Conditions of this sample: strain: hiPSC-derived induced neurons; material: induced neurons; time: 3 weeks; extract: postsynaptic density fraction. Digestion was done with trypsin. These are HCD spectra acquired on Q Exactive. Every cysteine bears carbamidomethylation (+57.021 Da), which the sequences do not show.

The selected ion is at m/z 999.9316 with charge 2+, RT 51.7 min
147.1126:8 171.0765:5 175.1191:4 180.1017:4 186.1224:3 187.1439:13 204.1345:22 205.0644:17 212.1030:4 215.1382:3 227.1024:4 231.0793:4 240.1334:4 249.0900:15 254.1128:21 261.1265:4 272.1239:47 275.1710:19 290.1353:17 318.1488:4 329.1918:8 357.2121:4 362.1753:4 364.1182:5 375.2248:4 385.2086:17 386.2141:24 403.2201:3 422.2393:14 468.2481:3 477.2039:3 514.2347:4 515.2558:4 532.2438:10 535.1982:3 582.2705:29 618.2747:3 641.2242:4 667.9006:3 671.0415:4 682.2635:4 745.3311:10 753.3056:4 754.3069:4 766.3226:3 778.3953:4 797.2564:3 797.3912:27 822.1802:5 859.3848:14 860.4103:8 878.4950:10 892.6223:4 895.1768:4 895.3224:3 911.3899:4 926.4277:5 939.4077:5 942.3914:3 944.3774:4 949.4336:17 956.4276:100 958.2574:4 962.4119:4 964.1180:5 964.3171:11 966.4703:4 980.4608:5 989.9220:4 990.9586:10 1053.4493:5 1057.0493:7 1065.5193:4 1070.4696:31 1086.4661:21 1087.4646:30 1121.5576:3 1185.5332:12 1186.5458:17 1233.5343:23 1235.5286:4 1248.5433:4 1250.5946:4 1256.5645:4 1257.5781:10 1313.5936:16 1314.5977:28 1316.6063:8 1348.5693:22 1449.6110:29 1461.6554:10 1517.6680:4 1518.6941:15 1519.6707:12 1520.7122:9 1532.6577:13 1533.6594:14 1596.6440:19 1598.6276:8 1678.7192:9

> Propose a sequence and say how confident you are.
TSTIM(ox)TDYNPNYCFAGK (near certain, 99%)

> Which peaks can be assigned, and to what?
| m/z | ion |
|---|---|
| 147.1126 | y1 |
| 204.1345 | y2 |
| 275.1710 | y3 |
| 422.2393 | y4 |
| 582.2705 | y5 |
| 745.3311 | y6 |
| 859.3848 | y7 |
| 956.4276 | y8 |
| 1070.4696 | y9 |
| 1233.5343 | y10 |
| 1348.5693 | y11 |
| 1449.6110 | y12 |
| 1596.6440 | y13 |
| 290.1353 | b3 |
| 403.2201 | b4 |
| 766.3226 | b7 |
| 186.1224 | y2-H2O |
| 939.4077 | y8-NH3 |
| 1053.4493 | y9-NH3 |
| 171.0765 | b2-H2O |
| 272.1239 | b3-H2O |
| 385.2086 | b4-H2O |
| 532.2438 | b5-H2O |
| 911.3899 | b8-H2O |
| 375.2248 | a4 |
| 187.1439 | int TI-CO |
| 212.1030 | int NP |
| 215.1382 | int TI |
| 231.0793 | int M(ox)T-H2O |
| 249.0900 | int M(ox)T |
| 261.1265 | int IM(ox) |
| 362.1753 | int TIM(ox) |
| 364.1182 | int M(ox)TD |
| 477.2039 | int IM(ox)TD |
| 535.1982 | int PNYC |
| 682.2635 | int PNYCF |
| 753.3056 | int PNYCFA |

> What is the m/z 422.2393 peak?
m/z 422.2393 = y4; the last 4 residues (FAGK), charge 1+.

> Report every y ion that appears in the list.
y1, y2, y3, y4, y5, y6, y7, y8, y9, y10, y11, y12 and y13.

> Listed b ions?
b3, b4 and b7.